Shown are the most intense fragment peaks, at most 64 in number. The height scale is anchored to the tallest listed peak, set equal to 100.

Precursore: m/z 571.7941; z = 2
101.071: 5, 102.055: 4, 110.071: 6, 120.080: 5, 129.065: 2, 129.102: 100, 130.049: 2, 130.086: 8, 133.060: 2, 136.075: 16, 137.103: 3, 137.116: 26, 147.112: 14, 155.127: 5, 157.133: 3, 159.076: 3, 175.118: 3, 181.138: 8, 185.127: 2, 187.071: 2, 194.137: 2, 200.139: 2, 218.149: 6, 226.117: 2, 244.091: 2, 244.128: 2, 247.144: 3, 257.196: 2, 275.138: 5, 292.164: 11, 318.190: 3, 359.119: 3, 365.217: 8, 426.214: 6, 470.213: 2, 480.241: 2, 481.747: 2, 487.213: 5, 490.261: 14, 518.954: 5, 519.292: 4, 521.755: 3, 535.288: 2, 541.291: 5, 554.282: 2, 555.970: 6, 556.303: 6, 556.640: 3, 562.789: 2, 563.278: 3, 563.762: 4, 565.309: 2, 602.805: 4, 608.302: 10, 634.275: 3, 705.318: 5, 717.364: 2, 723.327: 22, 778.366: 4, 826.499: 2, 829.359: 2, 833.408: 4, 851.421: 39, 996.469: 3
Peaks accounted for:
internal GA-CO	101.071
imm F	120.080
internal GA	129.065
y1-H2O+	129.102
y1-NH3+	130.086
imm Y	136.075
y1+	147.112
internal AD-CO	159.076
internal AD	187.071
y2-H2O+	200.139
y2+	218.149
internal DGA	244.091
internal KD	244.128
internal KK	257.196
b2-NH3+	275.138
b2+	292.164
internal DGAD	359.119
y3+	365.217
y8++	426.214
y4+	480.241
y9-NH3++	481.747
y9++	490.261
b4+	535.288
p-H2O++	562.789
p-NH3++	563.278
y6+	608.302
y7-H2O+	705.318
y7+	723.327
b7+	778.366
y8-H2O+	833.408
y8+	851.421
b9+	996.469
Interpretation: YKKDGADFAK
Posterior probability: 99%
Molecular formula: C52H79N13O16 | Precursor error: -2.7 ppm | Share of listed intensity explained: 70% | Cleavages seen: 8 of 9 | Observed mass: 1141.574 Da | Order not fixed by the main ion series: G5-A6

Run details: Species of origin: Homo sapiens. Sample details: material: cell lysate; method: SILAC, Q Exactive; silac pair: MCF-10A vs MCF-7. Peptides were fragmented with HCD.